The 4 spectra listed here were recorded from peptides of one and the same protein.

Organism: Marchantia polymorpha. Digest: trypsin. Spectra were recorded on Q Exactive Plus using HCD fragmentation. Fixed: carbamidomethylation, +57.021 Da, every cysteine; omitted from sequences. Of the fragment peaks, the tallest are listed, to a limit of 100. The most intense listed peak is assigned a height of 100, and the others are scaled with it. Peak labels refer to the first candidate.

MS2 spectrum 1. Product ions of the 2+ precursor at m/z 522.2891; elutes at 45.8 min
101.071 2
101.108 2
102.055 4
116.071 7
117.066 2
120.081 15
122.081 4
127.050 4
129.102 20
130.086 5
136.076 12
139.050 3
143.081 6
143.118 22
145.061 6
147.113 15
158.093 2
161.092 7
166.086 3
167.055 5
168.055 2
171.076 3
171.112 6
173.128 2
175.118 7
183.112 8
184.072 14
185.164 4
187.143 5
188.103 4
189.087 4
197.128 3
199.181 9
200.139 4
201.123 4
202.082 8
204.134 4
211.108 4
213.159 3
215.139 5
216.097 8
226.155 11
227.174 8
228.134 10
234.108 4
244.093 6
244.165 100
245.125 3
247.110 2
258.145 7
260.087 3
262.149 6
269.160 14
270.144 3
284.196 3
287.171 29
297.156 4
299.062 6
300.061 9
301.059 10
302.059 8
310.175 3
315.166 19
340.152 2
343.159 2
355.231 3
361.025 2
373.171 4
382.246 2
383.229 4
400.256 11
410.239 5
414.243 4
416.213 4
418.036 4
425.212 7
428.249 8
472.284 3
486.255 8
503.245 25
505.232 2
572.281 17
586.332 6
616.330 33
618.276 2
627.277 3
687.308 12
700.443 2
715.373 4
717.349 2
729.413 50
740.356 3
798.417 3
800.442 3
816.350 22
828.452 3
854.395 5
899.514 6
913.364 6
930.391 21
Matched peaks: {"y1+ +K": 147.113, "y2+ +P": 244.165, "y4+ +GD": 416.213, "y5+ +S": 503.245, "y6+ +I": 616.330, "y7+ +L": 729.413, "y9+ +GI": 899.514, "b2+ +GS": 145.061, "b3+ +G": 202.082, "b4+ +I": 315.166, "b5+ +L": 428.249, "y1-H2O+": 129.102, "y1-NH3+": 130.086, "y2-H2O+": 226.155, "b2-H2O+": 127.050, "b3-H2O+": 184.072, "b4-H2O+": 297.156, "b5-H2O+": 410.239, "a2+": 117.066, "a4+": 287.171, "a5+": 400.256, "internal SGI": 258.145, "internal SGD": 260.087, "internal GIL": 284.196, "internal ISGD": 373.171, "imm K": 101.108}
Plausible peptides:
* GSGILISGDPK	0.99

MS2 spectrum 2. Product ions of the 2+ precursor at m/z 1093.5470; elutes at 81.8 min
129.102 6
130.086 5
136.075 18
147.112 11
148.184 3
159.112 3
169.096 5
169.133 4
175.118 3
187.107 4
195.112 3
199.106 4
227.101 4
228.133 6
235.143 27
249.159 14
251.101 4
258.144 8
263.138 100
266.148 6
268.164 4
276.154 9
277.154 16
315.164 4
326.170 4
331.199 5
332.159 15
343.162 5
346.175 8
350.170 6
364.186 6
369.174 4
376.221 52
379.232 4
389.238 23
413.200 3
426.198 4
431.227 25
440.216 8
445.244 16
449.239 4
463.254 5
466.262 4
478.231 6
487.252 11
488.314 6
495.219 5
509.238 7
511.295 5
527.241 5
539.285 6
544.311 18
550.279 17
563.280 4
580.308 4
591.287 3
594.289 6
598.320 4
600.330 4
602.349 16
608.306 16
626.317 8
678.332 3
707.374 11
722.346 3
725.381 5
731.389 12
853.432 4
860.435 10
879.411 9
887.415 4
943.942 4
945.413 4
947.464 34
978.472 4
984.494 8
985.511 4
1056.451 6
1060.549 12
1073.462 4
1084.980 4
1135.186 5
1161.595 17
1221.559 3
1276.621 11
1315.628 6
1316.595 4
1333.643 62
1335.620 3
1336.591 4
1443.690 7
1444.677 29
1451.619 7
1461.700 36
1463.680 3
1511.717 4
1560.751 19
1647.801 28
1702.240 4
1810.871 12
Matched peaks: {"y1+ +K": 147.112, "y2+ +E": 276.154, "y3+ +L": 389.238, "y5+ +NV": 602.349, "y6+ +E": 731.389, "y7+ +E": 860.435, "y8+ +S": 947.464, "y9+ +L": 1060.549, "y10+ +T": 1161.595, "y11+ +D": 1276.621, "y12+ +G": 1333.643, "y13+ +Q": 1461.700, "y15+ +SV": 1647.801, "y16+ +Y": 1810.871, "b2+ +VY": 263.138, "b3+ +I": 376.221, "b4+ +Y": 539.285, "b5+ +S": 626.317, "b6+ +V": 725.381, "y1-H2O+": 129.102, "y1-NH3+": 130.086, "y2-H2O+": 258.144, "y12-H2O+": 1315.628, "y13-H2O+": 1443.690, "y13-NH3+": 1444.677, "y13-H2O++": 722.346, "b5-H2O+": 608.306, "b6-H2O+": 707.374, "a2+": 235.143, "a5+": 598.320, "internal SV-CO": 159.112, "internal SV-H2O": 169.096, "internal SV": 187.107, "internal VQ": 228.133, "internal YI-CO": 249.159, "internal YS": 251.101, "internal YI": 277.154, "internal SVQ": 315.164, "internal YSV-H2O": 332.159, "internal ENV": 343.162, "internal IYS-H2O": 346.175, "internal YSV": 350.170, "internal IYS": 364.186, "internal YIY": 440.216, "internal IYSV": 463.254, "internal YSVQ": 478.231, "imm Y": 136.075}
Plausible peptides:
* VYIYSVQGDTLSEENVLEK	0.99

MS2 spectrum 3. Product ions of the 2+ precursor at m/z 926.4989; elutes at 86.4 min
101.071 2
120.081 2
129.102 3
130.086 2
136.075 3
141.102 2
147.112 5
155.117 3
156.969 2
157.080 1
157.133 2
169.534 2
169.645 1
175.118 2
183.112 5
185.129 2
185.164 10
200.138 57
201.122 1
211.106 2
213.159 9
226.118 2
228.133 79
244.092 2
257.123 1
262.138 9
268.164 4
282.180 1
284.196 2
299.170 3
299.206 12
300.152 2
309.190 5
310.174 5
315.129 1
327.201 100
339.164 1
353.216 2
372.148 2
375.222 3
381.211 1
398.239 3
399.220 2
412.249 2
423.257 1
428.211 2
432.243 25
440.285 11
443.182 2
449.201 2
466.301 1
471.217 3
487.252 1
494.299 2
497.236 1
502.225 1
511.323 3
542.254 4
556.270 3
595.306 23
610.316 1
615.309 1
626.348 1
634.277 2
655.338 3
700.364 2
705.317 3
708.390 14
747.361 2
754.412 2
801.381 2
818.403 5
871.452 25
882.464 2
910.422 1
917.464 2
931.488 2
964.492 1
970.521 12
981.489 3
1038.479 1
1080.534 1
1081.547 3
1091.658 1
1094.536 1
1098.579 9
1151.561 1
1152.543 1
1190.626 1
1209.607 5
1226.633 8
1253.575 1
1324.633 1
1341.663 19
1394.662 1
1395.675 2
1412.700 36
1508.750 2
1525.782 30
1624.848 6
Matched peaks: {"y1+ +K": 147.112, "y2+ +D": 262.138, "y3+ +L": 375.222, "y4+ +G": 432.243, "y5+ +Y": 595.306, "y6+ +L": 708.390, "y7+ +Y": 871.452, "y8+ +V": 970.521, "y9+ +Q": 1098.579, "y10+ +Q": 1226.633, "y11+ +D": 1341.663, "y12+ +A": 1412.700, "y13+ +I": 1525.782, "y14+ +V": 1624.848, "b2+ +NL": 228.133, "b3+ +V": 327.201, "b4+ +I": 440.285, "b5+ +A": 511.323, "b6+ +D": 626.348, "b7+ +Q": 754.412, "b8+ +Q": 882.464, "y1-H2O+": 129.102, "y1-NH3+": 130.086, "y9-NH3+": 1081.547, "y10-NH3+": 1209.607, "y11-NH3+": 1324.633, "y12-NH3+": 1395.675, "y13-NH3+": 1508.750, "b2-NH3+": 211.106, "b3-H2O+": 309.190, "b3-NH3+": 310.174, "b4-NH3+": 423.257, "b5-NH3+": 494.299, "a2+": 200.138, "a3+": 299.206, "internal IA-CO": 157.133, "internal IA": 185.129, "internal LV-CO": 185.164, "internal LV": 213.159, "internal DQ": 244.092, "internal QQ": 257.123, "internal VIA": 284.196, "internal IAD": 300.152, "internal ADQ": 315.129, "internal DQQ": 372.148, "internal VIAD": 399.220, "internal IADQ": 428.211, "internal YGLD": 449.201, "internal DQQV": 471.217, "internal YLYG": 497.236, "imm Q": 101.071, "imm Y": 136.075}
Plausible peptides:
* NLVIADQQVYLYGLDK	0.99

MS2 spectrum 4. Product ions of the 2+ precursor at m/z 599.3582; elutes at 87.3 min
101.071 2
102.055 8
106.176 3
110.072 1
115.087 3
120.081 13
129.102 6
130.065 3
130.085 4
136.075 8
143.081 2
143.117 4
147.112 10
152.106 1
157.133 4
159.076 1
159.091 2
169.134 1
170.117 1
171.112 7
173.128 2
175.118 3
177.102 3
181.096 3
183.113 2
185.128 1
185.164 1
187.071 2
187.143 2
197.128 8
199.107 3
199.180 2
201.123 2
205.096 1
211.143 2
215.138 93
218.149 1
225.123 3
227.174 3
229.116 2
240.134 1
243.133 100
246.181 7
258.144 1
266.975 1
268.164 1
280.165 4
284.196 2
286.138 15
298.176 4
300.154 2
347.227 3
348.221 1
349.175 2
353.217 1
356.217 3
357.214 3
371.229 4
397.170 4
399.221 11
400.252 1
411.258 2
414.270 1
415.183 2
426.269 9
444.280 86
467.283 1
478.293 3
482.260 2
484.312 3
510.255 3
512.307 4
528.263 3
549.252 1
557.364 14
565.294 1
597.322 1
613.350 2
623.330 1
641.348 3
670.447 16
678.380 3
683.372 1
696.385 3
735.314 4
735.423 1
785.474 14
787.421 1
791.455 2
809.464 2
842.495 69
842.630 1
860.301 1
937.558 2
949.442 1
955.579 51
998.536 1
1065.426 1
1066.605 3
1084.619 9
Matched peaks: {"y1+ +K": 147.112, "y2+ +V": 246.181, "y3+ +T": 347.227, "y4+ +P": 444.280, "y5+ +L": 557.364, "y6+ +L": 670.447, "y7+ +D": 785.474, "y8+ +G": 842.495, "y9+ +I": 955.579, "y9++": 478.293, "y10+ +E": 1084.619, "b2+ +LE": 243.133, "b3+ +I": 356.217, "b5+ +GD": 528.263, "b6+ +L": 641.348, "y1-H2O+": 129.102, "y1-NH3+": 130.085, "y4-H2O+": 426.269, "y10-H2O+": 1066.605, "b2-H2O+": 225.123, "b5-H2O+": 510.255, "a2+": 215.138, "a6+": 613.350, "internal IG-CO": 143.117, "internal IG": 171.112, "internal TV-CO": 173.128, "internal PT-H2O": 181.096, "internal TV-H2O": 183.113, "internal PT": 199.107, "internal LL-CO": 199.180, "internal TV": 201.123, "internal LP": 211.143, "internal LL": 227.174, "internal DL": 229.116, "internal PTV-H2O": 280.165, "internal IGD": 286.138, "internal PTV": 298.176, "internal EIG": 300.154, "internal IGDL": 399.221, "internal LPTV": 411.258, "internal EIGD": 415.183, "imm E": 102.055}
Plausible peptides:
* LEIGDLLPTVK	0.99

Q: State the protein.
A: Anaphase-promoting complex subunit 4 WD40 domain-containing protein (AXG93_4448s1090, A0A176VCS9).

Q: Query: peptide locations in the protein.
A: GSGILISGDPK (17-27), LEIGDLLPTVK (397-407), NLVIADQQVYLYGLDK (408-423), VYIYSVQGDTLSEENVLEK (508-526).

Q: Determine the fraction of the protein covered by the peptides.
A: The coverage comes to 57 of 645 residues, or 9%.